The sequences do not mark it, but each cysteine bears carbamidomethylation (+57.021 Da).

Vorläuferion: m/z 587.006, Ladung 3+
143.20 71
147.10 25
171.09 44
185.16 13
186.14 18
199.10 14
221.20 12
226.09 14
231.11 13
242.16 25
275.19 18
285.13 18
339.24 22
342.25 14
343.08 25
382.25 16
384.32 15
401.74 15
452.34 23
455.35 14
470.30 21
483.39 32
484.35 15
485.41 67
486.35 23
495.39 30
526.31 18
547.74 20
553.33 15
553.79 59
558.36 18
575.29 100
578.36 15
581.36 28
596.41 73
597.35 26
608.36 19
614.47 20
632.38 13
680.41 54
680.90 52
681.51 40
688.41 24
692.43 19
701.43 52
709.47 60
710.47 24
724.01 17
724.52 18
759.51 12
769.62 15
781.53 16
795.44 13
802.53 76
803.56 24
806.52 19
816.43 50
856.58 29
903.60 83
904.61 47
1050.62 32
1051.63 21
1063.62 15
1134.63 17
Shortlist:
- TPQGVIIFTTSEPIKK: very high, 99%
Mods: none
Calculated monoisotopic mass: 1757.9927 Da
Matched intensity: 54%
Bond coverage: 13 of 15
Protein match: Biofilm-associated protein (Nmar_1399, A9A3N3)
Protein positions: 89-104
Species: Nitrosopumilus maritimus
Observed mass: 1757.996 Da
Peaks accounted for: 147.10 [y1]; 171.09 [a2]; 199.10 [b2]; 275.19 [y2]; 384.32 [b4]; 452.34 [y8++]; 455.35 [a5]; 470.30 [b9-H2O++]; 483.39 [b5]; 485.41 [y4]; 486.35 [y4 M+1]; 553.79 [y15+++]; 578.36 [b6-H2O]; 581.36 [precursor-H2O+++]; 596.41 [b6]; 597.35 [b6 M+1]; 614.47 [y5]; 688.41 [y12++]; 692.43 [b7-NH3]; 701.43 [y6]; 709.47 [b7]; 710.47 [b7 M+1]; 802.53 [y7]; 803.56 [y7 M+1]; 856.58 [b8]; 903.60 [y8]; 904.61 [y8 M+1]; 1050.62 [y9]; 1051.63 [y9 M+1]

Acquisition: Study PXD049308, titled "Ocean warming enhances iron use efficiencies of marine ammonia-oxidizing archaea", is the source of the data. The material is from Nitrosopumilus maritimus SCM1. Digestion enzyme: trypsin. Acquisition was done on Orbitrap Fusion. Fragment masses are of low resolution, good to about 0.5 m/z.